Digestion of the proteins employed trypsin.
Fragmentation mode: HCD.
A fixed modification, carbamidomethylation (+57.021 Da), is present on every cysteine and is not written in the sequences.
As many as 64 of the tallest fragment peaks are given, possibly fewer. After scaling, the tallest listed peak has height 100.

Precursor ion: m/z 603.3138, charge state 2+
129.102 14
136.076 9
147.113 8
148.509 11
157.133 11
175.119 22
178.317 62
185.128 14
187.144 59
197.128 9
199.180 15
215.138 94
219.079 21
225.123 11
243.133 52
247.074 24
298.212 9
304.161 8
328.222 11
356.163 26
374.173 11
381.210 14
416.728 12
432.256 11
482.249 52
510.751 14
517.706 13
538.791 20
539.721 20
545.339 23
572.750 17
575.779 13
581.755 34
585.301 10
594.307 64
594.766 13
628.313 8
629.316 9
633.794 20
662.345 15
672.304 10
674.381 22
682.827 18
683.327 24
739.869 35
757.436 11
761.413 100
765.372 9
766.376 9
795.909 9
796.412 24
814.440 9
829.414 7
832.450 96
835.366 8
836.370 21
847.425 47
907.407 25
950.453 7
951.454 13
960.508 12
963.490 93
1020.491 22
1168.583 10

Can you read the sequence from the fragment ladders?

With m/z 603.3138 and charge 2+, the precursor has a neutral mass of 1204.613 Da.

From a start of water plus a proton (19.018), the y ions read from the C-terminal end:
y1 175.119: +156.101 = R
y2 304.161: +129.042 = E
y3 432.256: +128.095 = K
y4 545.339: +113.083 = L/I
y5 674.381: +129.042 = E
y6 761.413: +87.032 = S
y7 832.450: +71.037 = A
y8 963.490: +131.040 = M
Step from the last y ion to MH+: 242.13 = a gap consistent with E + L/I, or K + N

From a start of one proton (1.007), the b ions read from the N-terminal end:
b2 243.133: +242.126 = a gap consistent with E + L/I, or K + N
b3 374.173: +131.040 = M

So far the sequence reads <242.126>MASELKER, with masses in place of the unread parts. I and L are not distinguished.

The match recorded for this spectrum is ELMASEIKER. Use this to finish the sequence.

EL accounts for the 242.126 gap (calc. 242.127).
Peptide mass: 1204.612 Da (calculated).

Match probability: 0.99
Fragment matches: 175.12 [y1], 215.14 [a2], 225.12 [b2-H2O], 243.13 [b2], 304.16 [y2], 356.16 [b3-H2O], 374.17 [b3], 381.21 [y6^2+], 416.73 [y7^2+], 432.26 [y3], 482.25 [y8^2+], 538.79 [y9^2+], 545.34 [y4], 594.31 [parent-H2O^2+], 674.38 [y5], 761.41 [y6], 814.44 [y7-H2O], 832.45 [y7], 963.49 [y8]
Another precursor seems to contribute: TIILVDAQGQHSGTHAR, 3+, precursor 601.99. Ions: 328.22 [b3], 628.31 [y6], 765.37 [y7], 950.45 [y9]